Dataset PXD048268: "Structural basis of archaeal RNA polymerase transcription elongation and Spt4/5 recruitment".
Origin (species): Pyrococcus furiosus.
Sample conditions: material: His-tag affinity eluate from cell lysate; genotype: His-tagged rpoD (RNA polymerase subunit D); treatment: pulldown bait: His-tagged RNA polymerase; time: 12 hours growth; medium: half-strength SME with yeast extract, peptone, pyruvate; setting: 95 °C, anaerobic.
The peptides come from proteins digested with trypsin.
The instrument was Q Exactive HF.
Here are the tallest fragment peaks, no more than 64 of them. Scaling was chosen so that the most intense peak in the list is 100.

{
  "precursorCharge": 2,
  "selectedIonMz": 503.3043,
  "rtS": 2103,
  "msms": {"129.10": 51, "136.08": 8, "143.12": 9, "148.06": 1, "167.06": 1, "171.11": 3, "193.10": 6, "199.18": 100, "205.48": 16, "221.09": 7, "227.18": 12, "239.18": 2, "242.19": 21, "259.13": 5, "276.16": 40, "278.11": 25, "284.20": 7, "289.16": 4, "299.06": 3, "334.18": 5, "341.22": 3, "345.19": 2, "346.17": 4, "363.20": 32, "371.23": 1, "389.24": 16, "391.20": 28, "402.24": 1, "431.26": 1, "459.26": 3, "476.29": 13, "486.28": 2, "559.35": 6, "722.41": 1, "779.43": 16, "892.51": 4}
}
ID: LIGYGIIKE, probability 0.99
Mods: none; Molecular formula: C48H80N10O13; Theoretical neutral mass: 1004.5906 Da; Error: +3.4 ppm; From protein: Translation initiation factor 2 subunit gamma (eif2g, Q8U082); Residues: 403-411; Organism: Pyrococcus furiosus; Stretches of unproven order: G5-I6
Matched peaks:
* 199.18 = a2
* 276.16 = y2
* 391.20 = internal-IGYG
* 278.11 = internal-GYG
* 242.19 = internal-IK
* 779.43 = y7
* 389.24 = y3
* 227.18 = b2
* 143.12 = internal-IG-CO
* 136.08 = immonium Y
* 284.20 = b3
* 221.09 = internal-GY
* 559.35 = y5
* 259.13 = y2-NH3
* 334.18 = internal-IGY
* 892.51 = y8
* 171.11 = internal-IG
* 148.06 = y1
* 722.41 = y6
* 371.23 = y3-H2O